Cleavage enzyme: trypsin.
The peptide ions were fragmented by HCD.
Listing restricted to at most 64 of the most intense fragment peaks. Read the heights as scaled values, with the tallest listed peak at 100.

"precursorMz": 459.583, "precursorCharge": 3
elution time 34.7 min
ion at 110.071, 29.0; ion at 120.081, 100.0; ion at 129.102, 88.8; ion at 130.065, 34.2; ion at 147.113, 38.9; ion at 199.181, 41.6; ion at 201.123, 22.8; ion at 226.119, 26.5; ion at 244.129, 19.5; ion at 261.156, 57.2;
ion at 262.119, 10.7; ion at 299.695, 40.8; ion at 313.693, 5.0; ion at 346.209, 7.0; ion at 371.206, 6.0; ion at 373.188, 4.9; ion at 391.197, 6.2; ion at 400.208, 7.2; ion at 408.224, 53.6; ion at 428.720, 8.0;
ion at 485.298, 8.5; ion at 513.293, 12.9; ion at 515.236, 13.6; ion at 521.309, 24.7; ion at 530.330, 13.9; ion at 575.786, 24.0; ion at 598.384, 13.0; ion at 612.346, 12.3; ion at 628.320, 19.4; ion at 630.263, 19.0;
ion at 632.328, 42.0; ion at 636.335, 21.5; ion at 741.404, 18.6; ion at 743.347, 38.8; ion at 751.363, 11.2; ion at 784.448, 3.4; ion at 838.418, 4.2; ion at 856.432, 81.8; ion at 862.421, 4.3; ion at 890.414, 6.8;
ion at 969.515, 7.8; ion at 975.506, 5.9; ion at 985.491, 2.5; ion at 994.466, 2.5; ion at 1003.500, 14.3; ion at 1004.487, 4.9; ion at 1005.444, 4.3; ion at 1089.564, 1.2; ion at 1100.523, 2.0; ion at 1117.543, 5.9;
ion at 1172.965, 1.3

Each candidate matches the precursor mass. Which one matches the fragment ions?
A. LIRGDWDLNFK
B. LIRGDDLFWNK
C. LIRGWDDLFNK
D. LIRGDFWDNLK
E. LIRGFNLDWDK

C, peptide LIRGWDDLFNK.

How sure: 99%
Peaks accounted for: 120.081 -> imm(F); 129.102 -> y1-H2O+; 856.432 -> b7+; 261.156 -> y2+; 408.224 -> y3+; 632.328 -> y10++; 199.181 -> a2+; 147.113 -> y1+; 521.309 -> y4+; 575.786 -> y9++; 636.335 -> y5+; 244.129 -> y2-NH3+; 741.404 -> b6+; 515.236 -> RGWD internal; 513.293 -> IRGW internal; 751.363 -> y6+; 262.119 -> FN internal; 428.720 -> b7++; 969.515 -> b8+; 400.208 -> RGW internal; 391.197 -> y3-NH3+; 371.206 -> b6++; 313.693 -> b5++; 838.418 -> b7-H2O+; 994.466 -> y8+